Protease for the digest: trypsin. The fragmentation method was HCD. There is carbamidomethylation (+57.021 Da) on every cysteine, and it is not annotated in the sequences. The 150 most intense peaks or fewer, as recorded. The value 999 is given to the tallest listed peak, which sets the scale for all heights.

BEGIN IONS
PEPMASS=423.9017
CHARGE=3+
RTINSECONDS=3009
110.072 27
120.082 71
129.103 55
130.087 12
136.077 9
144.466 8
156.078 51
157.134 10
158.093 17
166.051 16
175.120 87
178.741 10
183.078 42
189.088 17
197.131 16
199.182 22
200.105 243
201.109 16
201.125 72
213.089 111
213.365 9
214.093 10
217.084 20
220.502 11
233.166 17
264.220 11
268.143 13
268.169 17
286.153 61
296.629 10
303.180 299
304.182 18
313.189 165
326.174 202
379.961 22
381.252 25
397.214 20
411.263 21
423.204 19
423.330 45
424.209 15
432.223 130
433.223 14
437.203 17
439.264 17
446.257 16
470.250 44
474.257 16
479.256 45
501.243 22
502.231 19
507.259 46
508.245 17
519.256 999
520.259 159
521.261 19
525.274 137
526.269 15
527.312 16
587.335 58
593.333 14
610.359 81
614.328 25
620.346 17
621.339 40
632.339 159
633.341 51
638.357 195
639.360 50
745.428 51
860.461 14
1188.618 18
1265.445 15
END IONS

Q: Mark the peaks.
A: 175.120 y1 | 303.180 y2 | 432.223 y3 | 519.256 y4 | 632.339 y5 | 745.428 y6 | 860.461 y7 | 479.256 y8 2+ | 200.105 b2 | 313.189 b3 | 525.274 b5 | 638.357 b6 | 158.093 y1-NH3 | 286.153 y2-NH3 | 501.243 y4-H2O | 502.231 y4-NH3 | 614.328 y5-H2O | 470.250 y8-H2O 2+ | 183.078 b2-NH3 | 507.259 b5-H2O | 508.245 b5-NH3 | 620.346 b6-H2O | 610.359 a6 | 189.088 internal-SE-CO | 201.125 internal-LS | 213.089 internal-PD | 217.084 internal-SE | 326.174 internal-LPD | 201.109 b2 isotope | 214.093 internal-PD isotope | 304.182 y2 isotope | 433.223 y3 isotope | 520.259 y4 isotope | 521.261 y4 2nd isotope | 633.341 y5 isotope | 639.360 b6 isotope

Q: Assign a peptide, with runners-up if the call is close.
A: {"AQLPDLLSEQR": "high"}

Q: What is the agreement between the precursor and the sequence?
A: m/z calculated: 423.8981. Resulting error: +8.5 ppm.